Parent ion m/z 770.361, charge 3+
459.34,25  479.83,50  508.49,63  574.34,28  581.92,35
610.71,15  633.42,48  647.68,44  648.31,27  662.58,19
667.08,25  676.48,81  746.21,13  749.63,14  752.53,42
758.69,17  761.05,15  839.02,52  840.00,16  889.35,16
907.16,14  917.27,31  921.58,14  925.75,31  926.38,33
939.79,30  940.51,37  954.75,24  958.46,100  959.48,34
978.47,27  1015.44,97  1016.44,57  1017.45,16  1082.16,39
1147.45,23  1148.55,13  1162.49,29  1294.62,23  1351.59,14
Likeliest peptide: LHGDSPYFVMFGPDIC[Propionamide]GPGTK - good
Modified residues: propionamide on C16; Elemental formula: C105H153N25O30S2; Explained intensity: 66%; Cleavages seen: 8 of 20; Measured neutral mass: 2308.061 Da; Order taken from the database: L1-M10, P13-D14, P18-T20
Peak labels: b8++ or y5+ 459.34, y9++ 479.83, y10++ 508.49, b10++ 574.34, y11++ 581.92, y6+ 633.42, b11++ or y12++ 647.68, b12++ 676.48, y7+ 746.21, b15++ 839.02, a8+ 889.35, b16++ 926.38, b17++ 954.75, y9+ 958.46, y9+ M+1 959.48, y10+ 1015.44, b20++ 1082.16, b10+ 1147.45, b10+ M+1 1148.55, y11+ 1162.49, b11+ 1294.62, b12+ 1351.59

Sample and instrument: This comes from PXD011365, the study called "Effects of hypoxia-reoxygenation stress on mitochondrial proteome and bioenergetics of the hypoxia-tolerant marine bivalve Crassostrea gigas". In terms of species, the sample is from Magallana gigas. Recorded for this sample: material: gill mitochondria; extract: phosphoprotein-enriched mitochondrial proteins. The digesting enzyme was trypsin. Fragmentation mode: CID. Fragment m/z values are accurate only to about 0.5.